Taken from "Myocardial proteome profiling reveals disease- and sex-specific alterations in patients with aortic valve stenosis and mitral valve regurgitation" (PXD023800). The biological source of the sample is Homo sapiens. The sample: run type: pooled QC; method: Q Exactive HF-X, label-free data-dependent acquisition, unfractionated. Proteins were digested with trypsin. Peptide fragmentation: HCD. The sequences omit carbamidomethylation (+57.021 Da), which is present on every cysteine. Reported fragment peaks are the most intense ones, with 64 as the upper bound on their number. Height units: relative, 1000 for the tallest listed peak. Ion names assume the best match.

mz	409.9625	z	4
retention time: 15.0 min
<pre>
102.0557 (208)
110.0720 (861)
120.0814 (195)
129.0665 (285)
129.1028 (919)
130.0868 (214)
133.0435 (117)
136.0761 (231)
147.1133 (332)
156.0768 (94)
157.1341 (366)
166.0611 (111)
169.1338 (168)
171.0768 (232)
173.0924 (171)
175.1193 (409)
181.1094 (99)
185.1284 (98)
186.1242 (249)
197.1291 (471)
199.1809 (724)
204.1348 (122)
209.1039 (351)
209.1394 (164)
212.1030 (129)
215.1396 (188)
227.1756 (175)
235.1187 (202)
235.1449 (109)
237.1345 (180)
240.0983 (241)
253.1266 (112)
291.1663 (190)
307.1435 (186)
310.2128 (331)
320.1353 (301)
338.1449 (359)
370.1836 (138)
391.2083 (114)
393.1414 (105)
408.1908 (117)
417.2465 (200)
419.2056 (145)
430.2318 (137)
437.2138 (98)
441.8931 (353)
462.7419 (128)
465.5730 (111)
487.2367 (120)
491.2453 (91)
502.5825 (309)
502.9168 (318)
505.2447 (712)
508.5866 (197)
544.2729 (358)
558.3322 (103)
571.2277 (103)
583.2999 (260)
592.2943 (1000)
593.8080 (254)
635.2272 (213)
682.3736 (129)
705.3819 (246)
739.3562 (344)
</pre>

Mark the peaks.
{"129.1028": "y1-H2O+", "110.0720": "imm H", "505.2447": "y4+", "338.1449": "EAH internal", "544.2729": "y9++", "441.8931": "y11+++", "739.3562": "y6+", "147.1133": "y1+", "320.1353": "EAH-H2O internal", "593.8080": "y10++", "136.0761": "imm Y", "130.0868": "y1-NH3+", "102.0557": "imm E", "508.5866": "y13+++", "215.1396": "a2+", "307.1435": "y2+", "370.1836": "y6++", "462.7419": "y8++", "487.2367": "y4-H2O+", "408.1908": "y3+", "133.0435": "imm C(cam)", "253.1266": "y4++", "465.5730": "y12+++", "437.2138": "EAHV internal"}

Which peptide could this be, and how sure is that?
IEAHVYGKPHPTCK
Est. probability: 0.99

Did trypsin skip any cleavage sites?
Zero.

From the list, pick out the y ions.
y1, y2, y3, y4, y6, y8, y9, y10, y11, y12 and y13.

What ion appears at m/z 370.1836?
You are looking at y6++ at m/z 370.1836, which corresponds to the last 6 residues (PHPTCK), charge 2+.